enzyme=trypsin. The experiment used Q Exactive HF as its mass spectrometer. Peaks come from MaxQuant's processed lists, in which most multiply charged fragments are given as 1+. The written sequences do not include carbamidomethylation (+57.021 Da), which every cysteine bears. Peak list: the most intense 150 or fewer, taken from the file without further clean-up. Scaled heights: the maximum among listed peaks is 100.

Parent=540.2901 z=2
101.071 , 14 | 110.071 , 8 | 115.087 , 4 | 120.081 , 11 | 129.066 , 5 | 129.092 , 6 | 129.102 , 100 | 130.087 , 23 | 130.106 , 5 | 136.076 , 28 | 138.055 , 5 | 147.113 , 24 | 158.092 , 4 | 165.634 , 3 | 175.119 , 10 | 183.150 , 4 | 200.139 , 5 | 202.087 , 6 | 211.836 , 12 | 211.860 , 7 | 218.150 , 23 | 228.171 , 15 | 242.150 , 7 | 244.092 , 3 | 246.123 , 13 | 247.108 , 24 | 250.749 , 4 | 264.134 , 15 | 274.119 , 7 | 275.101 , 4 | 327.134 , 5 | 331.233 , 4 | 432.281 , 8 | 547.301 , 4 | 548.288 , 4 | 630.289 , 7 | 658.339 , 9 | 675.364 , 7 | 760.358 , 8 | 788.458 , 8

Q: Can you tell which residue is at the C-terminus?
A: Lysine (K)

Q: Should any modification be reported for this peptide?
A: No, nothing to report.

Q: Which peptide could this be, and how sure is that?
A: QYLQDTLAK (confidence 99%)

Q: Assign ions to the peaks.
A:
- 147.113: y1
- 218.150: y2
- 331.233: y3
- 432.281: y4
- 547.301: y5
- 675.364: y6
- 788.458: y7
- 129.102: y1-H2O
- 130.087: y1-NH3
- 200.139: y2-H2O
- 658.339: y6-NH3
- 274.119: b2-H2O
- 275.101: b2-NH3
- 630.289: b5-H2O
- 101.071: a1
- 264.134: a2
- 242.150: LQ internal
- 244.092: QD internal
- 136.076: imm(Y)
- 130.106: y1-H2O iso1

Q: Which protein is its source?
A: 3-hydroxyacyl-CoA dehydrogenase (paaH2, Q0KCM8), residues 47 to 55.